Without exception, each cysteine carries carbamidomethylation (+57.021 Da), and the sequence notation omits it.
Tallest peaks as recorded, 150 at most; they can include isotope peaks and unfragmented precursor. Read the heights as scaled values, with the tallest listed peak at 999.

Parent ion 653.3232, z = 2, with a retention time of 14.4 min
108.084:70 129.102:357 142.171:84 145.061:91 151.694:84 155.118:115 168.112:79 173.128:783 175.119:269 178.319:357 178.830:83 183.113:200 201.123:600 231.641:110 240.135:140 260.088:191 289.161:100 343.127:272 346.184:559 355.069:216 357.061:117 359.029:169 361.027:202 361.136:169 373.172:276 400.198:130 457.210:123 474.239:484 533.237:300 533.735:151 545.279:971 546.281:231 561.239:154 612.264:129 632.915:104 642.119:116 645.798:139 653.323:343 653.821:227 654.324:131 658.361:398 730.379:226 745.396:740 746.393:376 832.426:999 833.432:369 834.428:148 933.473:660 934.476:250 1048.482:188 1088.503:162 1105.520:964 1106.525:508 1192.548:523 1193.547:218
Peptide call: LSGDTSSLAQGNR
Match probability: 0.99
Modifications: none | Monoisotopic mass: 1304.6321 Da | Explained intensity: 76% | Backbone bonds with an ion: 11 of 12 | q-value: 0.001 | Precursor neutral mass: 1304.632 Da
Matched peaks: 145.061 internal SG; 173.128 a2; 175.119 y1; 183.113 b2-H2O; 201.123 b2; 240.135 b3-H2O; 260.088 internal SGD; 289.161 y2; 346.184 y3; 361.136 internal SGDT; 373.172 b4; 457.210 y4-NH3; 474.239 y4; 545.279 y5; 546.281 y5 iso1; 653.323 precursor++; 653.821 precursor++ iso1; 654.324 precursor++ iso2; 658.361 y6; 745.396 y7; 746.393 y7 iso1; 832.426 y8; 833.432 y8 iso1; 834.428 y8 iso2; 933.473 y9; 934.476 y9 iso1; 1088.503 y11-NH3; 1105.520 y11; 1106.525 y11 iso1; 1192.548 y12; 1193.547 y12 iso1

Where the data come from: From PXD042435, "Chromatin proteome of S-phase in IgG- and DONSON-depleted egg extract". The sample was prepared from Xenopus laevis. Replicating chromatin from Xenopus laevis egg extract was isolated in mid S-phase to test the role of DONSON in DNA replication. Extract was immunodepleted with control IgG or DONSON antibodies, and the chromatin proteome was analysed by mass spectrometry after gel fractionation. Sample details: material: egg extract replicating chromatin; fraction: band 04. Protease for the digest: trypsin. Acquisition was done on Orbitrap Fusion Lumos.